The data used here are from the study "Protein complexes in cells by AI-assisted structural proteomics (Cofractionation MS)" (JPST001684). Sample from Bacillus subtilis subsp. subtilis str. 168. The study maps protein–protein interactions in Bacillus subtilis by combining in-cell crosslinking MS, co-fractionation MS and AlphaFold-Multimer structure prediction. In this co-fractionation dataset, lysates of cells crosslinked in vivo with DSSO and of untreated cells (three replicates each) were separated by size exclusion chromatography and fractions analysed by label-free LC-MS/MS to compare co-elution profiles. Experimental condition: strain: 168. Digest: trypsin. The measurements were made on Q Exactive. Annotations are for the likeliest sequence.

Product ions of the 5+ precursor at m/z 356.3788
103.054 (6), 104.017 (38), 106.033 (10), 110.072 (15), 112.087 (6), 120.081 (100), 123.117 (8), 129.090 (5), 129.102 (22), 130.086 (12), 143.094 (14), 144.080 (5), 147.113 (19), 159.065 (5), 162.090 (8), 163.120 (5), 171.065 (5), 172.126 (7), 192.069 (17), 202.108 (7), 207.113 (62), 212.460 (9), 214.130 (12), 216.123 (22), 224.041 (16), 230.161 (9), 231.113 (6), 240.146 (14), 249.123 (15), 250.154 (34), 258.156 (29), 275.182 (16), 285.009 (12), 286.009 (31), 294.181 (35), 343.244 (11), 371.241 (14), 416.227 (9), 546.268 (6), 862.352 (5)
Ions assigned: {"y1+": 147.113, "y2+": 294.181, "y4+": 546.268, "b2+": 258.156, "b3+": 371.241, "y1-H2O+": 129.102, "y1-NH3+": 130.086, "b2-H2O+": 240.146, "a2+": 230.161, "a3+": 343.244, "immonium H": 110.072, "immonium R-NH3": 112.087, "immonium F": 120.081}
First choice: RTISFEFDHVHDFK, fairly confident, 90%
Mods: none | Molecular formula: C82H116N22O23 | Error: -0.4 ppm | Explained intensity: 43% | Bond coverage: 5 of 13 | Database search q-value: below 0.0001 | Source protein: 2-oxoglutarate dehydrogenase E1 component (odhA, P23129) | Location: 152-165 | Taxon: Bacillus subtilis | Observed mass: 1776.858 Da